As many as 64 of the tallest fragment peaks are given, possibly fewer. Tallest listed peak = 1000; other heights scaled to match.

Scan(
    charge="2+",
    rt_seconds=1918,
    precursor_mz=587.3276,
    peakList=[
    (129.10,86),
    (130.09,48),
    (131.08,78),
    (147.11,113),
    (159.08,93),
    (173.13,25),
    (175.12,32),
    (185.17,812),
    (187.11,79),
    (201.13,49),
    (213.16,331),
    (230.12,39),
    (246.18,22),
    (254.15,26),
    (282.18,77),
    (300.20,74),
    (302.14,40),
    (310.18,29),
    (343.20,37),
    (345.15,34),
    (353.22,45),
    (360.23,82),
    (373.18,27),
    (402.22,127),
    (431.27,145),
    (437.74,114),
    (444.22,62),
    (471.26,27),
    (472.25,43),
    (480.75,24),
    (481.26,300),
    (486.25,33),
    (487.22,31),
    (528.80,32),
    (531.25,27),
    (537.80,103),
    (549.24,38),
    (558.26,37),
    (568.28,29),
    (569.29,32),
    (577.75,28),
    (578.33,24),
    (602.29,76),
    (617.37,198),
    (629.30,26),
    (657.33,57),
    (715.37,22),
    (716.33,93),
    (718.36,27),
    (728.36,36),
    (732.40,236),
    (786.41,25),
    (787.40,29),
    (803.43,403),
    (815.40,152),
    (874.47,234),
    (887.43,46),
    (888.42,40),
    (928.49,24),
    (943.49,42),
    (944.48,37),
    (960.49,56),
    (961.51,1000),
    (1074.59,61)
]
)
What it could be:
1. VLSAADK(+58.01)ANVK, 0.75
Ion assignments: 147.11: y1 | 246.18: y2 | 360.23: y3 | 431.27: y4 | 617.37: y5 | 732.40: y6 | 803.43: y7 | 402.22: y7^2 | 874.47: y8 | 437.74: y8^2 | 961.51: y9 | 481.26: y9^2 | 1074.59: y10 | 537.80: y10^2 | 213.16: b2 | 300.20: b3 | 928.49: b9 | 129.10: y1-H2O | 130.09: y1-NH3 | 343.20: y3-NH3 | 715.37: y6-NH3 | 786.41: y7-NH3 | 943.49: y9-H2O | 944.48: y9-NH3 | 472.25: y9-H2O^2 | 528.80: y10-H2O^2 | 282.18: b3-H2O | 353.22: b4-H2O | 185.17: a2 | 578.33: prec-H2O^2 | 131.08: internal SA-CO | 159.08: internal SA | 173.13: internal LS-CO | 201.13: internal LS | 230.12: internal SAA | 302.14: internal DK(+58.01) | 345.15: internal SAAD | 373.18: internal ADK(+58.01) | 444.22: internal AADK(+58.01) | 471.26: internal K(+58.01)ANV | 487.22: internal DK(+58.01)AN

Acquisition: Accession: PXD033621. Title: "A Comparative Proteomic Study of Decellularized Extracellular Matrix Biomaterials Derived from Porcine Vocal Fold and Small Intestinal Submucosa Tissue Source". Material from Sus scrofa was analysed. Conditions of this sample: material: small intestinal submucosa; treatment: decellularized (commercial). Digest: trypsin. Instrument for these spectra: Orbitrap Fusion.